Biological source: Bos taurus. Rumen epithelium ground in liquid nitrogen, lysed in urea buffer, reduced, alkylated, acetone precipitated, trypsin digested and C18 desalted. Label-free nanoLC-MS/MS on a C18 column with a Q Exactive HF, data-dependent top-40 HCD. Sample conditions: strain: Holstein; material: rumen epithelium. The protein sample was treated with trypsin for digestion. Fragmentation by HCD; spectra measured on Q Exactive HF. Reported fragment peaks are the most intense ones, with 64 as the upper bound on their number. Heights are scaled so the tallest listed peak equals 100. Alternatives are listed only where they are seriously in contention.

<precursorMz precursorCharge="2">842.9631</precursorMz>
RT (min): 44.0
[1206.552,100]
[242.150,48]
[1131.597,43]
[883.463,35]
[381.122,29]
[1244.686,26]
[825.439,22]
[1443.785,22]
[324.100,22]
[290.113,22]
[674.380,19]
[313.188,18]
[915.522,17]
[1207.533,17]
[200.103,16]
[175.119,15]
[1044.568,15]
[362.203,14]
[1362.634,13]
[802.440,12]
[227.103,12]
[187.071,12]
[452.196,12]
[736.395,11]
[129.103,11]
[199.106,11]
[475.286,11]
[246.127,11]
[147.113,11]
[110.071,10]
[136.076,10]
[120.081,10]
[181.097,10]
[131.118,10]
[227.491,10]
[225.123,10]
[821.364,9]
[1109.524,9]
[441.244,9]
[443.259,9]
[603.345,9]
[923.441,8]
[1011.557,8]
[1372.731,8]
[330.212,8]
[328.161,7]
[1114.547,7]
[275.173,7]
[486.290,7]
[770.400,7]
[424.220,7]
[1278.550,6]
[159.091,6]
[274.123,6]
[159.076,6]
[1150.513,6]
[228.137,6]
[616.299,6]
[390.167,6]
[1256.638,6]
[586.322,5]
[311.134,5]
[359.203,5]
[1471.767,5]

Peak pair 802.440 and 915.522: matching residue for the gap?
The difference is 113.082, which corresponds to leucine or isoleucine (L/I), residue mass 113.084.

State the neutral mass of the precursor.
Result 1683.912 Da; calc: (m/z − 1.00728) × 2.

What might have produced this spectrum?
{"LQAQLSELQAQLSQK": 0.99}

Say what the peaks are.
b2 242.150
y10 1131.597
y11 1244.686
y13 1443.785
y6 674.380
b3 313.188
y8 915.522
y9 1044.568
y3 362.203
y7 802.440
y1-H2O 129.103
y4 475.286
y1 147.113
b2-NH3 225.123
b4 441.244
y5 603.345
b9 1011.557
y12 1372.731
int(QAQ) 328.161
y2 275.173
b7 770.400
b4-NH3 424.220
y5-NH3 586.322
Likely co-fragmented peptide: YC(cam)GVPGEYWLGNDR (2+, m/z 843.37): y1 175.119, b2 324.100, b3 381.122, y7 923.441, y10 1206.552, y12 1362.634